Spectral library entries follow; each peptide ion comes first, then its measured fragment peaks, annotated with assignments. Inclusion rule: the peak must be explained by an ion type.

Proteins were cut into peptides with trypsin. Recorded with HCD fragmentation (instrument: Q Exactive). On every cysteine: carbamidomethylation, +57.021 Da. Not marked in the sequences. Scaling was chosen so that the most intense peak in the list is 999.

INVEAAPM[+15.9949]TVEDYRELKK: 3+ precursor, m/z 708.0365
147.113, int 79 [y(1)]
200.139, int 117 [a(2)]
211.108, int 202 [b(2)-NH3]
228.134, int 999 [b(2)]
275.208, int 100 [y(2)]
300.155, int 181 [int. VEA]
310.176, int 37 [b(3)-NH3]
327.203, int 132 [b(3)]
328.132, int 40 [int. PM[+15.9949]T-H2O]
343.161, int 84 [int. NVE]
346.143, int 59 [int. PM[+15.9949]T]
371.193, int 38 [int. VEAA]
371.229, int 40 [int. ELK]
388.292, int 43 [y(3)]
414.199, int 69 [int. NVEA]
439.218, int 36 [b(4)-NH3]
689.281, int 44 [int. PM[+15.9949]TVED]
730.891, int 347 [y(12)-CH4SO²⁺]
753.885, int 67 [y(12)-H2O²⁺]
754.386, int 72 [y(12)-H2O²⁺ M+1]
762.889, int 585 [y(12)²⁺]
766.409, int 82 [y(13)-CH4SO²⁺]
798.408, int 123 [y(13)²⁺]
801.928, int 97 [y(14)-CH4SO²⁺]
833.927, int 183 [y(14)²⁺]
836.499, int 194 [y(6)]
866.452, int 79 [y(15)-CH4SO²⁺]
889.444, int 56 [y(15)-H2O²⁺]
889.944, int 67 [y(15)-H2O²⁺ M+1]
898.449, int 176 [y(15)²⁺]
915.987, int 50 [y(16)-CH4SO²⁺]
916.495, int 68 [y(16)-CH4SO²⁺ M+1]
947.983, int 151 [y(16)²⁺]
951.527, int 74 [y(7)]
1005.003, int 43 [y(17)²⁺]
1080.569, int 151 [y(8)]
1179.638, int 74 [y(9)]
1280.694, int 122 [y(10)]
1460.776, int 118 [y(12)-CH4SO]
1524.770, int 129 [y(12)]
ID confidence: 99%

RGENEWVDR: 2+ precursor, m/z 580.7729
84.045, int 194 [immonium E-H2O]
87.056, int 81 [immonium N]
88.040, int 19 [immonium D]
102.055, int 67 [immonium E]
112.087, int 164 [immonium R-NH3]
157.108, int 112 [y(1)-H2O]
158.092, int 111 [y(1)-NH3]
159.091, int 256 [immonium W]
175.119, int 999 [y(1)]
273.119, int 205 [y(2)-NH3]
290.146, int 43 [y(2)]
343.172, int 74 [b(3)]
372.187, int 21 [y(3)-NH3]
440.188, int 25 [b(4)-NH3]
457.213, int 25 [b(4)]
558.261, int 95 [y(4)-NH3]
569.229, int 81 [b(5)-NH3]
572.262, int 460 [prec-NH3²⁺]
575.293, int 113 [y(4)]
586.256, int 193 [b(5)]
704.335, int 19 [y(5)]
755.311, int 51 [b(6)-NH3]
772.337, int 114 [b(6)]
818.376, int 50 [y(6)]
843.408, int 62 [a(7)]
871.403, int 45 [b(7)]
969.404, int 61 [b(8)-NH3]
986.430, int 244 [b(8)]
1004.442, int 145 [y(8)]
ID confidence: 99%

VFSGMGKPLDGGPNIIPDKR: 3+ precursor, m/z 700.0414
175.119, int 201 [y(1)]
183.149, int 34 [int. PL-CO]
186.123, int 309 [int. GK]
199.180, int 35 [int. II-CO]
207.112, int 32 [int. FS-CO]
211.144, int 18 [int. PL]
212.103, int 82 [int. PN]
213.087, int 19 [int. PD]
219.149, int 712 [a(2)]
227.175, int 17 [int. II]
235.107, int 54 [int. FS]
247.143, int 251 [b(2)]
258.150, int 42 [y(4)²⁺]
274.118, int 33 [int. FSG-H2O]
276.101, int 35 [int. SGM]
286.187, int 27 [y(2)-NH3]
292.128, int 34 [int. FSG]
303.213, int 999 [y(2)]
314.692, int 26 [y(5)²⁺]
316.168, int 32 [b(3)-H2O]
317.163, int 47 [int. MGK]
325.186, int 52 [int. PNI]
326.170, int 53 [int. PLD]
333.122, int 58 [int. SGMG]
334.175, int 36 [b(3)]
341.181, int 21 [int. PDK]
373.186, int 29 [b(4)-H2O]
418.239, int 23 [y(3)]
440.211, int 20 [int. PLDGG]
476.781, int 66 [y(8)²⁺]
498.265, int 38 [y(4)-NH3]
515.293, int 572 [y(4)]
533.804, int 21 [y(10)²⁺]
628.376, int 256 [y(5)]
696.384, int 141 [y(13)²⁺]
707.356, int 24 [b(7)]
741.460, int 91 [y(6)]
760.430, int 29 [y(14)²⁺]
788.943, int 46 [y(15)²⁺]
838.479, int 16 [y(7)-NH3]
854.461, int 25 [y(16)²⁺]
855.504, int 63 [y(7)]
882.973, int 51 [y(17)²⁺]
917.481, int 51 [b(9)]
926.489, int 260 [y(18)²⁺]
952.555, int 63 [y(8)]
991.516, int 48 [y(19)-NH3²⁺]
1000.023, int 49 [y(19)²⁺]
1009.578, int 28 [y(9)]
1032.515, int 18 [b(10)]
1049.579, int 17 [y(10)-NH3]
1066.598, int 184 [y(10)]
1146.558, int 55 [b(12)]
1181.625, int 65 [y(11)]
1294.711, int 18 [y(12)]
1357.650, int 31 [b(14)]
1373.756, int 18 [y(13)-H2O]
1374.739, int 57 [y(13)-NH3]
1391.762, int 346 [y(13)]
ID confidence: 99%

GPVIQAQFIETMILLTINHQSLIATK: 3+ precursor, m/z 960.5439
200.103, int 198 [int. QA]
201.123, int 52 [int. SL]
215.139, int 83 [int. LT]
225.123, int 49 [int. IE-H2O]
226.155, int 303 [a(3)]
233.164, int 68 [int. FI-CO]
236.139, int 69 [b(3)-H2O]
242.150, int 270 [int. IQ]
243.134, int 88 [int. IE]
248.160, int 151 [y(2)]
254.149, int 999 [b(3)]
261.159, int 86 [int. FI]
276.134, int 62 [int. QF]
310.211, int 73 [int. PVI]
313.186, int 55 [int. IQA]
319.197, int 297 [y(3)]
328.161, int 109 [int. QAQ]
339.239, int 320 [a(4)]
347.171, int 104 [int. AQF]
367.233, int 186 [b(4)]
389.217, int 66 [int. QFI]
432.282, int 96 [y(4)]
438.272, int 77 [int. PVIQ]
467.297, int 55 [a(5)]
475.225, int 89 [int. IETM]
491.246, int 53 [int. FIET]
495.292, int 120 [b(5)]
545.365, int 52 [y(5)]
566.330, int 99 [b(6)]
632.398, int 111 [y(6)]
743.436, int 56 [y(7)-NH3]
760.453, int 85 [y(7)]
897.513, int 141 [y(8)]
954.541, int 47 [b(9)]
1011.561, int 219 [y(9)]
1093.613, int 52 [y(19)²⁺]
1094.122, int 92 [y(19)²⁺ M+1]
1124.641, int 190 [y(10)]
1157.636, int 45 [y(20)²⁺]
1184.640, int 51 [b(11)]
1193.162, int 50 [y(21)²⁺]
1193.667, int 137 [y(21)²⁺ M+1]
1208.669, int 59 [y(11)-NH3]
1225.690, int 330 [y(11)]
1338.774, int 227 [y(12)]
1339.776, int 246 [y(12) M+1]
1434.836, int 49 [y(13)-NH3]
1451.856, int 311 [y(13)]
1564.955, int 106 [y(14)]
1565.949, int 167 [y(14) M+1]
1695.983, int 70 [y(15)]
1797.019, int 61 [y(16)]
1798.037, int 80 [y(16) M+1]
1926.065, int 85 [y(17)]
1927.076, int 115 [y(17) M+1]
ID confidence: 99%

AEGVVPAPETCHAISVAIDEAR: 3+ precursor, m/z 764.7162
159.076, int 75 [int. EG-CO]
169.097, int 130 [int. PA]
169.133, int 36 [int. VP-CO]
171.112, int 74 [int. VA]
173.092, int 220 [a(2)]
173.128, int 116 [int. IS-CO]
175.119, int 126 [y(1)]
185.128, int 36 [int. AI]
187.071, int 171 [int. EG]
197.128, int 55 [int. VP]
199.107, int 50 [int. PE-CO]
201.087, int 476 [b(2)]
201.123, int 102 [int. IS]
227.102, int 139 [int. PE]
229.118, int 58 [int. ID]
240.134, int 52 [int. SVA-H2O]
246.155, int 193 [y(2)]
256.165, int 117 [int. GVV]
258.108, int 669 [b(3)]
258.145, int 52 [int. SVA]
268.128, int 69 [int. EGV-H2O]
268.165, int 47 [int. VPA]
286.139, int 142 [int. EGV]
300.155, int 70 [int. AID]
310.139, int 45 [int. PET-H2O]
316.113, int 41 [int. DEA]
328.150, int 83 [int. PET]
329.181, int 667 [a(4)]
357.176, int 662 [b(4)]
375.198, int 240 [y(3)]
385.208, int 55 [int. EGVV]
395.191, int 62 [int. PAPE]
428.250, int 218 [a(5)]
456.244, int 95 [b(5)]
470.180, int 35 [int. TCHA]
488.180, int 51 [int. PETC]
490.225, int 88 [y(4)]
603.309, int 65 [y(5)]
625.240, int 83 [int. PETCH]
671.331, int 33 [y(12)²⁺]
674.346, int 182 [y(6)]
696.275, int 135 [int. PETCHA]
721.855, int 110 [y(13)²⁺]
773.413, int 83 [y(7)]
825.897, int 65 [y(15)-H2O²⁺]
834.903, int 999 [y(15)²⁺]
860.445, int 396 [y(8)]
870.421, int 185 [y(16)²⁺]
909.940, int 33 [y(17)-H2O²⁺]
918.947, int 859 [y(17)²⁺]
968.482, int 222 [y(18)²⁺]
973.530, int 319 [y(9)]
1044.567, int 292 [y(10)]
1181.626, int 200 [y(11)]
1341.658, int 106 [y(12)]
1442.704, int 103 [y(13)]
1571.744, int 38 [y(14)]
1668.799, int 68 [y(15)]
ID confidence: 99%